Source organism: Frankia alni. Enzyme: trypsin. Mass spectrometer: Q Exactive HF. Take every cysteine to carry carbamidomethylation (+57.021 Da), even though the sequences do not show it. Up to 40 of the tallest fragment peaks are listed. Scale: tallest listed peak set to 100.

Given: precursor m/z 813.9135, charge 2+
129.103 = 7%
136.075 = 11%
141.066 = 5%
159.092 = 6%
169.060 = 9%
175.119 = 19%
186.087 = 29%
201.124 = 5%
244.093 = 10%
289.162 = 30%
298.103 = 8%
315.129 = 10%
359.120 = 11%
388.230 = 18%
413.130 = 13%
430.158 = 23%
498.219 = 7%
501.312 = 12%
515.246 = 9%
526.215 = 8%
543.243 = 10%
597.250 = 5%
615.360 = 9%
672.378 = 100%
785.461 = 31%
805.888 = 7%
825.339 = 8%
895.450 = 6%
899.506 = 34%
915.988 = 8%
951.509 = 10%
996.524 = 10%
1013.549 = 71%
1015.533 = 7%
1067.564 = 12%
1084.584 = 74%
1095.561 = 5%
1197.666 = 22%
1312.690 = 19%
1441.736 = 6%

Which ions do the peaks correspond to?
y1 +R = 175.119 | y2 +N = 289.162 | y3 +V = 388.230 | y4 +L = 501.312 | y5 +N = 615.360 | y6 +G = 672.378 | y7 +I = 785.461 | y8 +N = 899.506 | y9 +N = 1013.549 | y10 +A = 1084.584 | y11 +L = 1197.666 | y12 +D = 1312.690 | y13 +E = 1441.736 | b2 +AN = 186.087 | b3 +E = 315.129 | b4 +D = 430.158 | b5 +L = 543.243 | y9-17 = 996.524 | y10-17 = 1067.564 | b2-17 = 169.060 | b3-17 = 298.103 | b4-17 = 413.130 | b5-17 = 526.215 | b6-17 = 597.250 | b8-17 = 825.339 | a5 = 515.246 | NE internal = 244.093 | NED internal = 359.120

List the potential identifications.
#1 ANEDLANNIGNLVNR - 99%